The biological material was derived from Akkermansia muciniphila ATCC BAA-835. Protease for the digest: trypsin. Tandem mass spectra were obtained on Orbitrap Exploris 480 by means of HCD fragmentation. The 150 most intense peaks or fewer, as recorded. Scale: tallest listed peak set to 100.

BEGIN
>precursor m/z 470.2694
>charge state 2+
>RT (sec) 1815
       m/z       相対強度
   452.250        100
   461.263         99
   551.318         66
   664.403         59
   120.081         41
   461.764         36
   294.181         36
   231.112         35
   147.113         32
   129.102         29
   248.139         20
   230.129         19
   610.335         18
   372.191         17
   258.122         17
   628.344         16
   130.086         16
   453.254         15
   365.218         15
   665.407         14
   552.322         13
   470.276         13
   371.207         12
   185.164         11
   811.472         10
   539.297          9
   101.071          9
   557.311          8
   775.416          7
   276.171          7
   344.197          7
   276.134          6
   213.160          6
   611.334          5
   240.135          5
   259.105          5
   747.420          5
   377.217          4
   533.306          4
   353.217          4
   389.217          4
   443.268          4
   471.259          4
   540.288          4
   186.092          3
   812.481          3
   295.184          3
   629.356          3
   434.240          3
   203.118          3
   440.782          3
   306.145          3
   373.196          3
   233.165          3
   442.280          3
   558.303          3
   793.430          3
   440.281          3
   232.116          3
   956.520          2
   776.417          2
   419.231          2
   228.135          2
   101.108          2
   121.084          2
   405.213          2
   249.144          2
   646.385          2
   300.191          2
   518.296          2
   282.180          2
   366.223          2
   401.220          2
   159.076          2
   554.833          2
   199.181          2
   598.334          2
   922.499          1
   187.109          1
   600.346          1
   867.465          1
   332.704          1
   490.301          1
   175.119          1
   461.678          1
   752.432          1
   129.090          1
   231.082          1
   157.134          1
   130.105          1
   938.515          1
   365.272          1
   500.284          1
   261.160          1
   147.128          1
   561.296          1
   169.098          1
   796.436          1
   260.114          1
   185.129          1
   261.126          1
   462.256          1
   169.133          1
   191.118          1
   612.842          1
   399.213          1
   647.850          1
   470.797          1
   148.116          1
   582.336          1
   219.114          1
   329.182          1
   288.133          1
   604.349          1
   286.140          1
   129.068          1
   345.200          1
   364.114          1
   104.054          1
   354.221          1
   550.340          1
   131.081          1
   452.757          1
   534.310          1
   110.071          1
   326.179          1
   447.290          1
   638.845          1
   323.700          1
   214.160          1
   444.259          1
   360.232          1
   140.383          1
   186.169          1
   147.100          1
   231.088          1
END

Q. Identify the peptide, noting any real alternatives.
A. QFLVSAFK
How sure: confident, 99%
Lower-ranked matches: nothing close

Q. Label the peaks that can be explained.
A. 452.250 -> y4 | 461.263 -> parent-H2O²⁺ | 551.318 -> y5 | 664.403 -> y6 | 120.081 -> imm F | 461.764 -> parent-H2O²⁺ 13C | 294.181 -> y2 | 147.113 -> y1 | 129.102 -> y1-H2O | 248.139 -> a2 | 372.191 -> b3-NH3 | 258.122 -> b2-H2O | 628.344 -> b6-H2O | 130.086 -> y1-NH3 | 453.254 -> y4 13C | 365.218 -> y3 | 665.407 -> y6 13C | 552.322 -> y5 13C | 371.207 -> b3-H2O | 185.164 -> internal LV-CO | 811.472 -> y7 | 101.071 -> a1 | 557.311 -> b5-H2O | 775.416 -> b7-H2O | 276.171 -> y2-H2O | 276.134 -> b2 | 213.160 -> internal LV | 259.105 -> b2-NH3 | 533.306 -> y5-H2O | 389.217 -> b3 | 812.481 -> y7 13C | 295.184 -> y2 13C | 434.240 -> y4-H2O | 306.145 -> internal SAF | 373.196 -> b3-NH3 13C | 233.165 -> internal FL-CO | 793.430 -> b7 | 776.417 -> b7-H2O 13C | 101.108 -> imm K | 121.084 -> imm F 13C | 405.213 -> internal VSAF | 249.144 -> a2 13C | 646.385 -> y6-H2O | 300.191 -> internal LVS | 282.180 -> internal LVS-H2O | 366.223 -> y3 13C | 159.076 -> internal SA | 187.109 -> internal VS | 332.704 -> y6²⁺ | 130.105 -> y1-H2O 13C | 261.160 -> internal FL | 169.098 -> internal VS-H2O | 191.118 -> internal AF-CO | 148.116 -> y1 13C | 219.114 -> internal AF | 288.133 -> internal SAF-H2O | 131.081 -> internal SA-CO | 534.310 -> y5-H2O 13C | 323.700 -> y6-H2O²⁺ | 186.169 -> internal LV-CO 13C

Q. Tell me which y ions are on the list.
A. y1, y2, y3, y4, y5, y6 and y7.